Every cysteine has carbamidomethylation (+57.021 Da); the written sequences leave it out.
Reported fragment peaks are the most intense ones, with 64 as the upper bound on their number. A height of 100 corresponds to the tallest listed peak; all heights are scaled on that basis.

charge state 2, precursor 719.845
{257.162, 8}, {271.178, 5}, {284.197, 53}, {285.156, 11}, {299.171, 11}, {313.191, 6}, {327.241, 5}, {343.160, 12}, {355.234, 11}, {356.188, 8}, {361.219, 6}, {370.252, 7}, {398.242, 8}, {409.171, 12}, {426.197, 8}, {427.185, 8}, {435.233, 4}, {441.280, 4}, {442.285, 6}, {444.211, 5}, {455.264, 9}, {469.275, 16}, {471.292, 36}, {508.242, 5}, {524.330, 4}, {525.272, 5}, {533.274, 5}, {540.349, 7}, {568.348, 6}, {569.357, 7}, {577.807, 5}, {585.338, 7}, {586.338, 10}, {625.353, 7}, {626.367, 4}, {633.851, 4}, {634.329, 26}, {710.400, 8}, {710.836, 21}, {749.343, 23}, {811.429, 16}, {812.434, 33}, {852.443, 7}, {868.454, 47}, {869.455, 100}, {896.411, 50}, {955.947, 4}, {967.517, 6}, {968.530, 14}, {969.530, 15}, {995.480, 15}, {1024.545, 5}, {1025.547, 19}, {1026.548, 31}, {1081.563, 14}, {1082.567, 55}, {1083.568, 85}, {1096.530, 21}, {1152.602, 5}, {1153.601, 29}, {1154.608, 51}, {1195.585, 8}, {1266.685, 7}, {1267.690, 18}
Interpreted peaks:
y_8 896.411
y_7 749.343
y_10 1096.530
precursor-18^2 710.836
y_9 995.480
b_3 343.160
y_2-17 257.162
b_4-18 426.197
y_11 1195.585
b_4-17 427.185
y_3 361.219
y_5 533.274
b_5-18 525.272
b_4 444.211
Proposed sequence: QDVTVFN[Deamidated]TGDSVR, probability 0.95
Modifications: deamidation on N7
Formula: C60H95N17O24
Intensity explained: 18%
Order not fixed by the main ion series: Q1-D2, N7-T8, G9-D10, S11-R13

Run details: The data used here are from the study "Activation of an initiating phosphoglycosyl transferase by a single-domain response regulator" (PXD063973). The sample comes from Myxococcus xanthus DK 1622. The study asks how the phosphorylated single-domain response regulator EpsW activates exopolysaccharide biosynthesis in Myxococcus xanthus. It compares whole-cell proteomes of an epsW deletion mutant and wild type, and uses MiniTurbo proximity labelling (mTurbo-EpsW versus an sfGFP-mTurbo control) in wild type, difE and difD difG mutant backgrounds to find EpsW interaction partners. The digestion used trypsin. MS2 spectra: HCD, acquired on Orbitrap Exploris 480.